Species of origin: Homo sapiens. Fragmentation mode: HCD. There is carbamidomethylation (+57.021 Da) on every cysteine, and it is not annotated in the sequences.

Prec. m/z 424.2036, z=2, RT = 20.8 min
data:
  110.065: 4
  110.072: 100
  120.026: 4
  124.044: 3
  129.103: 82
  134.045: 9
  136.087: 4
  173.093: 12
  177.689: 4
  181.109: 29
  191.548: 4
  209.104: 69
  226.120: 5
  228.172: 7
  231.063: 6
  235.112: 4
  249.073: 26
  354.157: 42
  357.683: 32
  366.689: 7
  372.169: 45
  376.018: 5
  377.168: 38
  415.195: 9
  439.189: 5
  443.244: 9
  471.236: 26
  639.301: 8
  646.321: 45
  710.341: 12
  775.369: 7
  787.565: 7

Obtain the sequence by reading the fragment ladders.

The precursor, m/z 424.2036 with charge state 2+, has neutral mass 846.393 Da.

y series (read from the C-terminus; start 19.018, water plus a proton):
y1 134.045: +115.027 = D
y2 249.073: +115.028 = D
y3 377.168: +128.095 = K
y5 639.301: +262.133 = a mass that would fit V + Y
y6 710.341: +71.040 = A
Intact peptide (MH+) less the final y ion: 137.06 = H

b fragments, read from the N-terminus, starting with one proton (1.007):
b2 209.104: +208.097 = a mass that would fit A + H
b3 372.169: +163.065 = Y
b4 471.236: +99.067 = V
Delta (MH+ - H2O - last b): 358.15 = a gap of unknown composition

With a calculated mass of 846.387 Da, HAYVKDD is the matched peptide.

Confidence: 99%
Peak labels: 110.072 Imm-H | 134.045 y1 | 181.109 a2 | 209.104 b2 | 228.172 int. VK | 231.063 y2-H2O | 249.073 y2 | 354.157 b3-H2O | 357.683 b6 2+ | 372.169 b3 | 377.168 y3 | 415.195 precursor-H2O 2+ | 443.244 a4 | 471.236 b4 | 639.301 y5 | 710.341 y6